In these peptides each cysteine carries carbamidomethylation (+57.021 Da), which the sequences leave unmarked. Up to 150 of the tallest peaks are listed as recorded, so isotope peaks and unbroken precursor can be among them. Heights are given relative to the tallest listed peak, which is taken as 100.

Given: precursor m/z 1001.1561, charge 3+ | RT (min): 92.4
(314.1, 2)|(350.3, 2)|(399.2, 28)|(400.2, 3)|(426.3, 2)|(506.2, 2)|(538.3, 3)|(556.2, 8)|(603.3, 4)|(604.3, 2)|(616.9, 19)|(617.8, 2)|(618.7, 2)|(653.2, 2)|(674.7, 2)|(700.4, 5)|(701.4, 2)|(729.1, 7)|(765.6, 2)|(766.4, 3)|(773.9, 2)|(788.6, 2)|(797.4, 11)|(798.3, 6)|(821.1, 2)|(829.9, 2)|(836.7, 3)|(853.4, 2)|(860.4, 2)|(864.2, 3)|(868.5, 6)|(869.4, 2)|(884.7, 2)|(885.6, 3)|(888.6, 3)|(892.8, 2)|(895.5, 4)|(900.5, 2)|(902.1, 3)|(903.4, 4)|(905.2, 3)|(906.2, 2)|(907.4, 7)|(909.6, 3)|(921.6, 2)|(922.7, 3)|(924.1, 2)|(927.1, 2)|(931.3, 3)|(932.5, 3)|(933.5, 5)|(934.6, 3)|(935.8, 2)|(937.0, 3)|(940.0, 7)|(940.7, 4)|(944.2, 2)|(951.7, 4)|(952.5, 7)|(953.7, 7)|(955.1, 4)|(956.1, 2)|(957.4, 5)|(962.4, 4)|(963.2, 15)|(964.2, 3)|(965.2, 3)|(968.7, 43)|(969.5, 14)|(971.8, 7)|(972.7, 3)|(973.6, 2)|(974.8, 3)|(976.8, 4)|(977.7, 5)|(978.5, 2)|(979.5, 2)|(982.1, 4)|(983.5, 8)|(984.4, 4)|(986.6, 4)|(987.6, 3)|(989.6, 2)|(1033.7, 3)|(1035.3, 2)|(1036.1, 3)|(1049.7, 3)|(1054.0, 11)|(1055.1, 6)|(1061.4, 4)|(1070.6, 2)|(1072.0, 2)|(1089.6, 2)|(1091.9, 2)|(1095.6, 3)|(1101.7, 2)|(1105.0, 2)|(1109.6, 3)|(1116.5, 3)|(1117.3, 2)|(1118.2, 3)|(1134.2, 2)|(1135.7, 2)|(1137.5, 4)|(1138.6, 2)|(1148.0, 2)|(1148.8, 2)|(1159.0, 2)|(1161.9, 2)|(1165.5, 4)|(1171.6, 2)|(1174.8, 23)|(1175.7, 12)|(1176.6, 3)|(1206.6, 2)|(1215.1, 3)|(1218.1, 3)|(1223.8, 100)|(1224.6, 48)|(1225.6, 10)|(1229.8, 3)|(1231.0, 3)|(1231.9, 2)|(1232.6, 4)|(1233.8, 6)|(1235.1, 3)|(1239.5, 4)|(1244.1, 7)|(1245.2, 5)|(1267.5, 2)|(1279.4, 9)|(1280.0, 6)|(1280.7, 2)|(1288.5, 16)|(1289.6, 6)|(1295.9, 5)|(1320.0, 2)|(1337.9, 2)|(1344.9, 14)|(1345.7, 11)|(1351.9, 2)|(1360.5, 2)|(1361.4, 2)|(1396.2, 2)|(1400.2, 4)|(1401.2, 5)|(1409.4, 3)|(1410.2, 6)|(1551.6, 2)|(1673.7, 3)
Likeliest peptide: ALELEPLELEGS[+79.9663]LAGS[+79.9663]PPGLAPPPPPHR
Certainty: secure
PTMs: phosphorylation on S12 and phosphorylation on S16 | Chemical formula: C129H207N33O45P2 | Calculated mass: 3000.4399 Da | Bond coverage: 10 of 27 | From protein: Proline-rich protein 7 (Prr7, Q3V0I2) | Residues: 53-80 | Protein's organism: Mus musculus | Precursor neutral mass: 3000.446 Da | Order not shown by the fragments: A1-E3, L4-E5, P6-L7, L9-E10, G11-S16, P18-L20, P25-R28
Fragment ions: 506.2 y4, 797.4 y7, 868.5 y8, 1135.7 y11, 1232.6 y12, 1223.8 y23++, 1344.9 y25++, 314.1 b3, 556.2 b5, 766.4 b7, 895.5 b8, 1137.5 b10, 1279.4 y24-H2O++, 399.2 y7++ or a4, 1054.0 y20++ or b21-H3PO4++, 1174.8 y23-H3PO4++ or y22++, 1288.5 y24++ or b25-H2O++, 968.7 prec-H3PO4+++, 798.3 y7 13C, 869.4 y8 13C, 1138.6 b10 13C

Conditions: Sample organism: Mus musculus. The sample: material: hippocampus; time: 9 months of age; extract: TiO2-enriched phosphopeptides. The sample was digested using trypsin. Data were collected with CID fragmentation on LTQ Orbitrap Elite. The fragment scans are low resolution (about ±0.5 m/z).